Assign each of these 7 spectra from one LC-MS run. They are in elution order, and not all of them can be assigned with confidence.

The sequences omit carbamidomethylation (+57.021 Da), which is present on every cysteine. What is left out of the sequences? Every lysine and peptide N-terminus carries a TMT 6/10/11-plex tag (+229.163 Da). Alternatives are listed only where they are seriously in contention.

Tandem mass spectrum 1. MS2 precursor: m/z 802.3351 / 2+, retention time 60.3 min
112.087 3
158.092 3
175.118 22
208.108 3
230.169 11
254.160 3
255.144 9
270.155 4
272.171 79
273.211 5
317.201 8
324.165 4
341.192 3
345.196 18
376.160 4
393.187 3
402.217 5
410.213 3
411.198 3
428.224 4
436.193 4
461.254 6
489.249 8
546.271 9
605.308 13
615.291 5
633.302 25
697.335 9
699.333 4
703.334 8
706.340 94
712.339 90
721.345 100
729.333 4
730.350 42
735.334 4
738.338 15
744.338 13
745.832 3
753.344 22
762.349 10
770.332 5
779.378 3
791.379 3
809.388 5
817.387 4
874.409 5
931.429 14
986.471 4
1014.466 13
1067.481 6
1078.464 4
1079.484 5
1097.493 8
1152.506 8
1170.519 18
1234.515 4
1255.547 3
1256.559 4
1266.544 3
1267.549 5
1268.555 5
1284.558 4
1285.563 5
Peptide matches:
* DGSGSPSGGM(ox)SS(ph)PR - confident
Peak annotations:
112.087: imm. R-NH3
158.092: y1-NH3
175.118: y1
230.169: whole tag
254.160: y2-H2O
255.144: y2-NH3
272.171: y2
317.201: a1
341.192: y3-H3PO4
345.196: b1
402.217: b2
428.224: y4-H3PO4
461.254: a3
489.249: b3
546.271: b4
605.308: a5
615.291: b5-H2O
633.302: b5
712.339: b6-H2O
730.350: b6
753.344: precursor-H3PO4++
770.332: precursor-CH4SO++
817.387: b7
874.409: b8
931.429: b9
1014.466: b10-CH4SO
1078.464: b10
1234.515: b12-H3PO4

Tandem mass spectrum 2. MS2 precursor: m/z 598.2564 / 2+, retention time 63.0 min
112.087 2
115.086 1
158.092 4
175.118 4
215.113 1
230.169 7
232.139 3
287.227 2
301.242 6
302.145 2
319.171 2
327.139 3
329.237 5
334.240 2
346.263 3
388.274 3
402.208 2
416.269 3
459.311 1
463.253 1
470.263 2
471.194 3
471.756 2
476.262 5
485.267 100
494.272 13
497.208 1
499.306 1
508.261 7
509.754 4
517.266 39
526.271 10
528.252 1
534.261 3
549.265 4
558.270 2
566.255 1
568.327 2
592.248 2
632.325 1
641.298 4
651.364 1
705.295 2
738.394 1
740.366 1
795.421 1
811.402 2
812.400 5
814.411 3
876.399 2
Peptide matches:
* VSM(ox)S(ph)M(ox)SGR - fairly confident
Peak annotations:
112.087: imm. R-NH3
158.092: y1-NH3
175.118: y1
215.113: y2-NH3
230.169: whole tag
232.139: y2
301.242: a1
302.145: y3-NH3
319.171: y3
329.237: b1
388.274: a2
402.208: y4-CH4SO
416.269: b2
499.306: b3-CH4SO
549.265: precursor-H3PO4++
566.255: precursor-CH4SO++
632.325: b4-H3PO4

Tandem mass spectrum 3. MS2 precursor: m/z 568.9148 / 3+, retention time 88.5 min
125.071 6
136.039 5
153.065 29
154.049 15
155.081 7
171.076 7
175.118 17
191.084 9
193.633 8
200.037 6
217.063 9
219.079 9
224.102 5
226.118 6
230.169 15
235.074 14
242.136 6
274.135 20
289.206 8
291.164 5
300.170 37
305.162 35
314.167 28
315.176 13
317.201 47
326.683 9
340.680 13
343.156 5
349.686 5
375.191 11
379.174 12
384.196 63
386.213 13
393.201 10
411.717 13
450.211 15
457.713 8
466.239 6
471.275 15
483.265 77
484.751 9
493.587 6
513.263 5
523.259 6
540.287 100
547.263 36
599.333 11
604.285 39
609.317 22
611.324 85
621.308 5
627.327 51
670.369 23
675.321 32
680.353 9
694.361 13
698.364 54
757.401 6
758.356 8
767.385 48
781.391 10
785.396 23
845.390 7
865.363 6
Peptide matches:
* SPGS(ph)SASM(ox)AGPAGM(ox)R - leaning
* SPGSS(ph)ASM(ox)AGPAGM(ox)R - doubtful
Peak annotations (best match):
153.065: y2-NH3++
155.081: int PG
175.118: y1
191.084: int M(ox)A-CO
217.063: int SM(ox)-H2O
219.079: int M(ox)A
226.118: int AGP
230.169: whole tag
235.074: int SM(ox)
242.136: y5-CH4SO++
274.135: y5++
289.206: a1
315.176: y3-CH4SO
317.201: b1
379.174: y3
386.213: y4-CH4SO
450.211: y4
471.275: b3
483.265: y5-CH4SO
540.287: y6-CH4SO
547.263: y5
604.285: y6
611.324: y7-CH4SO
627.327: b5-H3PO4
675.321: y7
698.364: b6-H3PO4
758.356: y8-CH4SO
785.396: b7-H3PO4
845.390: y9-CH4SO
865.363: b7-H2O

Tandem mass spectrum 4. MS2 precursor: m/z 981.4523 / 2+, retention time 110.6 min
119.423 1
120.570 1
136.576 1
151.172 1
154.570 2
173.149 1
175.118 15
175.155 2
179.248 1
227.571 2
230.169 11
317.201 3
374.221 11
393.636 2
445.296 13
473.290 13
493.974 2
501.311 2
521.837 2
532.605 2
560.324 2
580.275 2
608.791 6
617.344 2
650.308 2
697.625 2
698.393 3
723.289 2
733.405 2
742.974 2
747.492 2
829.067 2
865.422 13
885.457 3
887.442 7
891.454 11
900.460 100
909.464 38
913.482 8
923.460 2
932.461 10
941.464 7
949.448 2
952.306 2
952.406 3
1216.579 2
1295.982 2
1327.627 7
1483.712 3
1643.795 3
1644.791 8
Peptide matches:
* SGVSGGSGS(ph)GASGGM(ox)LAAAR - tentative
* SGVSGGS(ph)GSGASGGM(ox)LAAAR - doubtful
* SGVSGGSGSGAS(ph)GGM(ox)LAAAR - doubtful
Peak annotations (best match):
175.118: y1
230.169: whole tag
317.201: b1
374.221: b2
445.296: a3
473.290: b3
501.311: y5
560.324: b4
617.344: b5
698.393: y8-CH4SO
887.442: b9-H3PO4
913.482: y11-CH4SO
932.461: precursor-H3PO4++
949.448: precursor-CH4SO++
1216.579: b14-H3PO4

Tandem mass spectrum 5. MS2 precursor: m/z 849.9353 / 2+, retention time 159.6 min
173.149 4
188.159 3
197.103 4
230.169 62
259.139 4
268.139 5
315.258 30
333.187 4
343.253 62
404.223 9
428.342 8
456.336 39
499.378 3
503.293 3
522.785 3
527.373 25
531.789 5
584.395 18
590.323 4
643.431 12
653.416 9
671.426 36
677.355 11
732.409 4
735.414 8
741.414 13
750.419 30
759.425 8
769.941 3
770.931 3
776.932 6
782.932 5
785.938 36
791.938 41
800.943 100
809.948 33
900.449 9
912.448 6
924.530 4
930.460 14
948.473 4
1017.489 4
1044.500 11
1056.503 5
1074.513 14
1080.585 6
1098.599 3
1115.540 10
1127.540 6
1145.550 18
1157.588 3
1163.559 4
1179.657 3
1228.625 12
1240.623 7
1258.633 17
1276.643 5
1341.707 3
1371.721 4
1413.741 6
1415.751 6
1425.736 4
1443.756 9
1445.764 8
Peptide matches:
* LLAGSPSS(ph)SSVAGRT - tentative
* LLAGSPS(ph)SSSVAGRT - doubtful
* LLAGS(ph)PSSSSVAGRT - doubtful
Peak annotations (best match):
230.169: whole tag
259.139: y2-NH3
315.258: a1
333.187: y3
343.253: b1
404.223: y4
428.342: a2
456.336: b2
499.378: a3
503.293: y5
527.373: b3
584.395: b4
590.323: y6
643.431: a5
653.416: b5-H2O
671.426: b5
677.355: y7
741.414: b14-H3PO4++
800.943: precursor-H3PO4++
924.530: b8-H3PO4
930.460: y10-H3PO4
1017.489: y11-H3PO4
1074.513: y12-H3PO4
1098.599: b10-H3PO4
1145.550: y13-H3PO4
1258.633: y14-H3PO4

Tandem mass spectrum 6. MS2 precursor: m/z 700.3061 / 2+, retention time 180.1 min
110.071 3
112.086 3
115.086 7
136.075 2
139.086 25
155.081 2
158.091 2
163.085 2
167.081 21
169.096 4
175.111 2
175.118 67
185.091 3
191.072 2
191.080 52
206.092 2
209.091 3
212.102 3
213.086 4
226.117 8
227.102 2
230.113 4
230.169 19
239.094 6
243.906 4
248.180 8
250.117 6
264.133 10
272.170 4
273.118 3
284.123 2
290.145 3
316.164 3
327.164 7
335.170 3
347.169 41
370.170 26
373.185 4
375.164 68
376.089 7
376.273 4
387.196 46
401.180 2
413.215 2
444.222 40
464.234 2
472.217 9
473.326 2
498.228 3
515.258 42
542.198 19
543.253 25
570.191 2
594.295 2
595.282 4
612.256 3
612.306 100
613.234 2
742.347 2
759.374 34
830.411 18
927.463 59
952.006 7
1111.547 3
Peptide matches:
* S(ph)EDFPQPDR - fairly confident
Peak annotations:
112.086: imm. R-NH3
158.091: y1-NH3
175.118: y1
185.091: int PD-CO
213.086: int PD
226.117: int PQ
230.169: whole tag
273.118: y2-NH3
290.145: y2
370.170: y3-NH3
373.185: int FPQ
387.196: y3
498.228: y4-NH3
515.258: y4
543.253: b3-H3PO4
594.295: y5-H2O
595.282: y5-NH3
612.306: y5
613.234: a3
742.347: y6-NH3
759.374: y6

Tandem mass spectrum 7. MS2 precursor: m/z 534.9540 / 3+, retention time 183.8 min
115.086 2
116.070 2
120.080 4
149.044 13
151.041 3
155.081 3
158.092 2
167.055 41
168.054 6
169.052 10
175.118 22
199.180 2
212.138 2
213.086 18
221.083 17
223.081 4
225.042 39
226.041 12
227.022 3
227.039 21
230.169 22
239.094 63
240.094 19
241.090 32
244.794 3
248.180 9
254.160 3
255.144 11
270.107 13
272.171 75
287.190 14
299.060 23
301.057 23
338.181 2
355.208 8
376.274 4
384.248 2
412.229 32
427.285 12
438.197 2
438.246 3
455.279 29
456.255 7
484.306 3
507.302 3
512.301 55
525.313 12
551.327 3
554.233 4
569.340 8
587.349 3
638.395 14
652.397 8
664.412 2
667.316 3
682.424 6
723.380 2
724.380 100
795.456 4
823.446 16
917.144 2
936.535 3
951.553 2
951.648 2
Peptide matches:
* GPAGPDVLLTT(ph)PR - confident
Peak annotations:
155.081: int GP
158.092: y1-NH3
175.118: y1
213.086: int PD
230.169: whole tag
254.160: y2-H2O
255.144: y2-NH3
270.107: int GPD
272.171: y2
287.190: b1
355.208: y3-H3PO4
384.248: b2
427.285: a3
438.197: int PAGPD
455.279: b3
456.255: y4-H3PO4
484.306: a4
512.301: b4
554.233: y4
569.340: y5-H3PO4
667.316: y5
682.424: y6-H3PO4
724.380: b6
795.456: a7
823.446: b7
936.535: b8

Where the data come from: Organism(s): Chlamydomonas reinhardtii. Conditions of this sample: method: TMT 6-plex, Q Exactive Plus. Digestion of the proteins employed trypsin. Fragmentation mode: HCD.